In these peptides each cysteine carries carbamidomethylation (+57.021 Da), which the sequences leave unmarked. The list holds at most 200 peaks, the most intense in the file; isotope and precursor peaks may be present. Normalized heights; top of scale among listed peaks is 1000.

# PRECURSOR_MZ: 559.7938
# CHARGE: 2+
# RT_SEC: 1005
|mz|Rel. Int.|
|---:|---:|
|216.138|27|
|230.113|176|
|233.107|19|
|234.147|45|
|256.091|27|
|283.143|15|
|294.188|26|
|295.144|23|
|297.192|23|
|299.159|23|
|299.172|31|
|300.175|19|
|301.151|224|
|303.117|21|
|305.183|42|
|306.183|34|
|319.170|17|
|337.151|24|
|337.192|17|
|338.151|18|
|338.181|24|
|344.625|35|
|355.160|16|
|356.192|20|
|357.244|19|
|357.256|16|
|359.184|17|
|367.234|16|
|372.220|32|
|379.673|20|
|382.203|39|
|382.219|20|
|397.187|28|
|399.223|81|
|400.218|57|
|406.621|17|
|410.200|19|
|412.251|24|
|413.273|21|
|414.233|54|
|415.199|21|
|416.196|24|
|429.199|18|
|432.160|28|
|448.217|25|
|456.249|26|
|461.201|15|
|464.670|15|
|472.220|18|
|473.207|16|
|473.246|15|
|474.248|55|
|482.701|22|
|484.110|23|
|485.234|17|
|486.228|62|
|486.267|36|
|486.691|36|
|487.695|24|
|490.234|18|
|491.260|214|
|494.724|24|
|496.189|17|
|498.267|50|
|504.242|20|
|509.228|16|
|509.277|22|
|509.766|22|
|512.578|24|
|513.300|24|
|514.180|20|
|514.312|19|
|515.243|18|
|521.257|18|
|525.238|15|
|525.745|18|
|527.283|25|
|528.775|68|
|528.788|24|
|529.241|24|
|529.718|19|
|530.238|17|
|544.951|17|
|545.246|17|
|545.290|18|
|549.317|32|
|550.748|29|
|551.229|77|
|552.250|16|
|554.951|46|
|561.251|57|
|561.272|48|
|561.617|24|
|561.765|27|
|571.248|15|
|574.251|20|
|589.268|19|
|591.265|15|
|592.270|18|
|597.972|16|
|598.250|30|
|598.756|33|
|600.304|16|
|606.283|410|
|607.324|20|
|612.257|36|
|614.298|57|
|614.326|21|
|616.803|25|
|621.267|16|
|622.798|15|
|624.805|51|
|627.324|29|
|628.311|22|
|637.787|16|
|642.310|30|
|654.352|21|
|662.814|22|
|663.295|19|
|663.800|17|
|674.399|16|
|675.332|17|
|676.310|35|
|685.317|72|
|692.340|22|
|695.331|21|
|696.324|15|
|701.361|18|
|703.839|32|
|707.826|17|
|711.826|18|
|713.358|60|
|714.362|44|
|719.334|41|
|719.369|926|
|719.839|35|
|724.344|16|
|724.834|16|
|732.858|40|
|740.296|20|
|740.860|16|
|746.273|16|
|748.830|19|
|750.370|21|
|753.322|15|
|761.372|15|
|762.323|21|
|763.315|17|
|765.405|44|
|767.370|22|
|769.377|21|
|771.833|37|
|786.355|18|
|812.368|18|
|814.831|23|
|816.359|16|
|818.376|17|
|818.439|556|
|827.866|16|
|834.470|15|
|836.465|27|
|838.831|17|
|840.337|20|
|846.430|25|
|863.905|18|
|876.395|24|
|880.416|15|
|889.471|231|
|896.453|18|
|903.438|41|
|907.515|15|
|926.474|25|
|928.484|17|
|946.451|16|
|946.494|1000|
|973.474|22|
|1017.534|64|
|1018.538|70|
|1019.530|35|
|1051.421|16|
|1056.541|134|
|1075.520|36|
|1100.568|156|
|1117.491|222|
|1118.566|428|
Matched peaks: y2 = 234.147 | y3 = 305.183 | y4 = 491.260 | y5 = 606.283 | y6 = 719.369 | y7 = 818.439 | y8 = 889.471 | y9 = 946.494 | y10 = 1017.534 | y10²⁺ = 509.277 | b3 = 230.113 | b4 = 301.151 | b5 = 400.218 | b6 = 513.300 | y2-H2O = 216.138 | y4-H2O = 473.246 | y5-NH3 = 589.268 | y6-H2O = 701.361 | y9-H2O = 928.484 | b4-H2O = 283.143 | b5-H2O = 382.203 | internal AGAV = 299.172 | internal AVLD = 399.223 | internal LDW = 415.199 | y10 13C = 1018.538
Best candidate: TAGAVLDWASK (99%)
Formula: C50H79N13O16 | Explained intensity: 47% | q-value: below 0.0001 | Protein's organism: Akkermansia muciniphila | Measured neutral mass: 1117.573 Da | Order taken from the database: S10-K11

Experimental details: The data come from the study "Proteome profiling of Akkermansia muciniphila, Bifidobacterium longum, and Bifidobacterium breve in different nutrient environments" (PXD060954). Origin (species): Akkermansia muciniphila ATCC BAA-835. Experimental condition: strain: ATCC BAA-835; treatment: monoculture; medium: BHI base medium; material: cell pellet; time: 24 h. Protease for the digest: trypsin. The spectra were recorded on timsTOF Pro.